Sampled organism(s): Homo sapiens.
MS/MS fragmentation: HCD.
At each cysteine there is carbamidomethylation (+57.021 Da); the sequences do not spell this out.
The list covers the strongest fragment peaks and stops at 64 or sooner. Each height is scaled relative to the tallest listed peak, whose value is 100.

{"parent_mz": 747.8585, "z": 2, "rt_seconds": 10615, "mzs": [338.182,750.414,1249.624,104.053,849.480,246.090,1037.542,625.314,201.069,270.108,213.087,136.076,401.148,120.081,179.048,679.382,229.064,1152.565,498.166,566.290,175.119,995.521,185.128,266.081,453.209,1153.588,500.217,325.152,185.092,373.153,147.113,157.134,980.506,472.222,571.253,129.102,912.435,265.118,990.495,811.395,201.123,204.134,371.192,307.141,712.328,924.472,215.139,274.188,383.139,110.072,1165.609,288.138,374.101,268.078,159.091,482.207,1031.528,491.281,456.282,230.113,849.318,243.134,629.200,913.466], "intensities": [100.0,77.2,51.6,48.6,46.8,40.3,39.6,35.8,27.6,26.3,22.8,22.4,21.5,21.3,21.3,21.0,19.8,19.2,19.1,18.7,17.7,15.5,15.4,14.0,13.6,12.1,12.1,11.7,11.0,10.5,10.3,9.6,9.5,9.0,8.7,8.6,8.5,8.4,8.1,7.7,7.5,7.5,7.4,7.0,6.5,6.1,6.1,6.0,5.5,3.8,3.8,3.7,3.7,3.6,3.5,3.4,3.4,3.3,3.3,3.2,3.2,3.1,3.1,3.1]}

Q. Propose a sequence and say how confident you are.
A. MNPDGMVALLDYR
Estimated confidence: 99%
Not ruled out: none in contention

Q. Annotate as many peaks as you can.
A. 175.119 (y1) | 338.182 (y2) | 453.209 (y3) | 566.290 (y4) | 679.382 (y5) | 750.414 (y6) | 849.480 (y7) | 1037.542 (y9) | 1152.565 (y10) | 1249.624 (y11) | 625.314 (y11^2+) | 246.090 (b2) | 229.064 (b2-17) | 498.166 (b5-17) | 629.200 (b6-17) | 157.134 (internal AL-28) | 185.092 (internal PD-28) | 185.128 (internal AL) | 213.087 (internal PD) | 270.108 (internal PDG) | 288.138 (internal GMV) | 401.148 (internal PDGM) | 500.217 (internal PDGMV) | 571.253 (internal PDGMVA) | 104.053 (immonium M) | 136.076 (immonium Y)